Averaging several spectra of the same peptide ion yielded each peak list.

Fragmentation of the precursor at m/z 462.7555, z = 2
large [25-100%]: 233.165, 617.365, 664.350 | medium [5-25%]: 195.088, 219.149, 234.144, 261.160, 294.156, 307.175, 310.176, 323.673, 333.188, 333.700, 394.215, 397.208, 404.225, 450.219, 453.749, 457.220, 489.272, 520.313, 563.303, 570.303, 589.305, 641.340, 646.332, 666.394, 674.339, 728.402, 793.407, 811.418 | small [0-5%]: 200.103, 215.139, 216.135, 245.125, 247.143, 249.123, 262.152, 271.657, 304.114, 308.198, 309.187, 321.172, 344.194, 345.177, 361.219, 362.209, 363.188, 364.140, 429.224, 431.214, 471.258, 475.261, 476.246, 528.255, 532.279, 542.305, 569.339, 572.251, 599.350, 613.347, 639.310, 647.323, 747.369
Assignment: LFTLSESK 0.99
PTMs: none
Formula: C42H69N9O14
Bond coverage: 6 of 7
Residues whose order the peaks leave open: S7-K8
Ions assigned: 215.139 is int. TL | 216.135 is y2-18 | 233.165 is a2 | 234.144 is y2 | 249.123 is int. FT | 261.160 is b2 | 304.114 is int. SES | 323.673 is y6-18(2+) | 344.194 is b3-18 | 345.177 is y3-18 | 362.209 is b3 | 363.188 is y3 | 397.208 is y7-18(2+) | 431.214 is int. TLSE | 450.219 is y4 | 453.749 is precursor-18(2+) | 563.303 is y5 | 647.323 is y6-17 | 664.350 is y6 | 793.407 is y7-18 | 811.418 is y7

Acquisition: In terms of species, the sample is from Escherichia coli. Dissociation method: HCD.